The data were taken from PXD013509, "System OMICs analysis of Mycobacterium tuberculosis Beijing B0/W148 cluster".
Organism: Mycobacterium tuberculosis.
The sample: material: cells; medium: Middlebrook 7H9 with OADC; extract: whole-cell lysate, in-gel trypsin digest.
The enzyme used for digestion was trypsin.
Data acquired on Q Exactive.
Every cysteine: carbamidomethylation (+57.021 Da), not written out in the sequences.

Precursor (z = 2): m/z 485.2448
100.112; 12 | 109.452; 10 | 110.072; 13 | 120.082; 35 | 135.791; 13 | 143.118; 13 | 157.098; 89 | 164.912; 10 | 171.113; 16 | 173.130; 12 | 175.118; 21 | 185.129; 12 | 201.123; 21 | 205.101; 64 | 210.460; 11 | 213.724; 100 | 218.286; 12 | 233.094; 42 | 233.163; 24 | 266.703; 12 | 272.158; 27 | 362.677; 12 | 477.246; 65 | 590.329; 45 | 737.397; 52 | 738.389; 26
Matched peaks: y1 +R 175.12, y5 477.25, y6 +I 590.33, y7 +F 737.40, b2 +TM 233.09, a2 205.10, internal IS-CO 173.13, internal IS 201.12, imm(F) 120.08
Proposed peptides:
1. TMFISGASR (99%)
Modifications: none
Molecular formula: C41H68N12O13S
Theoretical neutral mass: 968.4750 Da
Precursor mass error: +0.1 ppm
Neutral mass: 968.475 Da
Order not shown by the fragments: T1-M2, S5-S8